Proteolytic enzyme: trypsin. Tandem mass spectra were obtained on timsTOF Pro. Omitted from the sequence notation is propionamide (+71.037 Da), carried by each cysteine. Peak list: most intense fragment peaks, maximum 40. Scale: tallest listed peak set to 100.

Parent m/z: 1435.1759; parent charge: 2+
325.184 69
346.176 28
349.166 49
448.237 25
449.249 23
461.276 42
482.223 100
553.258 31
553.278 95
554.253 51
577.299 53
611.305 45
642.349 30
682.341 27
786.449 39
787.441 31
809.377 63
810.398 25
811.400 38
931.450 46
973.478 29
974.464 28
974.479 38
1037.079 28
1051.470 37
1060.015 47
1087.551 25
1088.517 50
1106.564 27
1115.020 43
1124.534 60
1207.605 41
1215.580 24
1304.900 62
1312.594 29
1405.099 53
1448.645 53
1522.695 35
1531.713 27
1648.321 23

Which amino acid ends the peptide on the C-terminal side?
K (lysine).

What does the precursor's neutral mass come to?
By the relation M = (m/z − 1.00728) × 2, M is 2868.337 Da.

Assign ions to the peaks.
349.166 -> y3, 448.237 -> y4, 611.305 -> y5, 682.341 -> y6, 810.398 -> y7, 973.478 -> y8, 1215.580 -> y10, 1531.713 -> y13, 482.223 -> b4, 553.258 -> b5, 809.377 -> b8, 1106.564 -> b11, 1207.605 -> b12, 1312.594 -> y11-NH3, 1115.020 -> y20-NH3 2+, 1088.517 -> b11-H2O, 1522.695 -> b15-H2O, 325.184 -> a3

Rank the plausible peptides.
(-17.03)-QLQEAAQGPTVTMTTNELYQAYVDSK
Assignment confidence: firm, 99%

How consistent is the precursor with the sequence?
m/z calculated: 1435.1817. Resulting error: -4.0 ppm.

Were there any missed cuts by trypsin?
The peptide contains none.